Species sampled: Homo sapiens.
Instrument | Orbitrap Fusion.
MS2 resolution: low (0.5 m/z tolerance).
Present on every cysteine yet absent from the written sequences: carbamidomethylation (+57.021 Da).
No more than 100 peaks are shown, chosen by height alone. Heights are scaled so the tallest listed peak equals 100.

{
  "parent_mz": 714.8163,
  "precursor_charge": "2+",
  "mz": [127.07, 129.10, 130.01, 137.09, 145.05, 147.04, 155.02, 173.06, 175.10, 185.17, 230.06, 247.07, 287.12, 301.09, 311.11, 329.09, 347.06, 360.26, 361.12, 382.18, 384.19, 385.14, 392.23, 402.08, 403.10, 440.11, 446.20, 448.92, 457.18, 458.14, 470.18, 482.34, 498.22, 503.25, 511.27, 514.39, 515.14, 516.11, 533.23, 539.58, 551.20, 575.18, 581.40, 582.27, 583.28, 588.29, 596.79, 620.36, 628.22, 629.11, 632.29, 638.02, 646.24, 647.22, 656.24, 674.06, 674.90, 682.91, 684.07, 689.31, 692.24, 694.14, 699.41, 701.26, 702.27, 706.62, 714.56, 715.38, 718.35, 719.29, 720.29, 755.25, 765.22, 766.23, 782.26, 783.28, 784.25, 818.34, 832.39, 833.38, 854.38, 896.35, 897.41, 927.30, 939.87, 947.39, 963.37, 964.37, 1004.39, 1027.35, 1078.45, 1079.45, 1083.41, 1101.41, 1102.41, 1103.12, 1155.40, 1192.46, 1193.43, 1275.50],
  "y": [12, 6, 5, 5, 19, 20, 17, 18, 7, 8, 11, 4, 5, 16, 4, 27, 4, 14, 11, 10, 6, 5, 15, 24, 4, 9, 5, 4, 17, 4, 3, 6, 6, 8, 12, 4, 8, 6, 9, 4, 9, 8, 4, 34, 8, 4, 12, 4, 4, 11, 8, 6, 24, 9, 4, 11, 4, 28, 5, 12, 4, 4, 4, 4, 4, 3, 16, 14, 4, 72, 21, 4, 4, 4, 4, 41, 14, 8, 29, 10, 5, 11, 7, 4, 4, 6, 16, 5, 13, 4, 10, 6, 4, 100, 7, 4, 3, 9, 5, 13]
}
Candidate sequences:
1. TANDMIHAENM(ox)R(+10) [99%]
Chemical formula: C49[13C]6H91N15[15N]4O21S2; Monoisotopic mass: 1427.6161 Da; Intensity explained: 23%; Bond coverage: 8 of 11; Observed mass: 1427.618 Da; Stretches of unproven order: T1-A2, H7-A8, N10-M11
Fragment assignments: 185.17 y(1), 446.20 y(3), 575.18 y(4), 783.28 y(6), 896.35 y(7), 1027.35 y(8), 173.06 b(2), 287.12 b(3), 402.08 b(4), 533.23 b(5), 854.38 b(8), 155.02 b(2)-H2O, 384.19 b(4)-H2O, 515.14 b(5)-H2O, 145.05 a(2), 392.23 y(6)(2+) or b(7)(2+), 646.24 y(5) or b(6), 403.10 b(4) 13C, 784.25 y(6) 13C, 897.41 y(7) 13C